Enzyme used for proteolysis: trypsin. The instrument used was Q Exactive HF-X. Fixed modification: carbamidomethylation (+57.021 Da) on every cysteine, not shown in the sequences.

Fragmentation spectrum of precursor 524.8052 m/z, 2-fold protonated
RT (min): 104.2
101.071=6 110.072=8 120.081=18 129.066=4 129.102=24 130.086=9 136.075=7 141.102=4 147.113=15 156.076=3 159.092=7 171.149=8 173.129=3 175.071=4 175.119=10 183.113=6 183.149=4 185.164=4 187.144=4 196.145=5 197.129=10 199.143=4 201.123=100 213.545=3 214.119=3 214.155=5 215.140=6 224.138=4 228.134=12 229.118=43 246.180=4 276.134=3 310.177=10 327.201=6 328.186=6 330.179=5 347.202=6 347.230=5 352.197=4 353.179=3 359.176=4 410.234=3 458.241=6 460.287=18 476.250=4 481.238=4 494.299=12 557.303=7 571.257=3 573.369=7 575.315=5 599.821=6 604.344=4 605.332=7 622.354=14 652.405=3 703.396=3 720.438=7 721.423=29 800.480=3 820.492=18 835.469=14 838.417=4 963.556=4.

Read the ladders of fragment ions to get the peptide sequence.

The precursor has m/z 524.8052 and charge 2+, which gives a neutral mass of 1047.596 Da.

From a start of water plus a proton (19.018), the y ions read from the C-terminal end:
y1 147.113: +128.095 = K
y2 246.180: +99.067 = V
y3 347.230: +101.050 = T
y4 494.299: +147.069 = F
y5 622.354: +128.055 = Q
y6 721.423: +99.069 = V
y7 820.492: +99.069 = V
MH+ - last y ion: 228.11 = a gap, perhaps D + L/I, or E + V, or M + P

We read the b series from the N-terminus, starting from a proton (1.007):
b2 229.118: +228.111 = a gap, perhaps D + L/I, or E + V, or M + P
b3 328.186: +99.068 = V

So far the sequence reads [228.111 Da]VVQFTVK, with masses in place of the unread parts.

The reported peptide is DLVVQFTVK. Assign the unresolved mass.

DL accounts for the 228.111 gap (calc. 228.111).
Total: 1047.596 Da calculated, 1047.596 Da from the precursor.

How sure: 0.99
Assignments: a2 at 201.123 | b2 at 229.118 | y6 at 721.423 | y1-H2O at 129.102 | y7 at 820.492 | imm(F) at 120.081 | y1 at 147.113 | y5 at 622.354 | y4 at 494.299 | int VQ at 228.134 | b3-H2O at 310.177 | y1-NH3 at 130.086 | int VV-CO at 171.149 | y5-NH3 at 605.332 | b3 at 328.186 | int VVQ at 327.201 | imm(Q) at 101.071 | y3 at 347.230 | y2 at 246.180 | int VV at 199.143 | y5-H2O at 604.344 | int VQFT at 476.250 | int QF at 276.134
Another precursor seems to contribute: QIQEIKDFLLTAR [z=3] - y1 at 175.119 | y3 at 347.202 | y4 at 460.287 | y5 at 573.369 | y6 at 720.438 | y7 at 835.469 | y8 at 963.556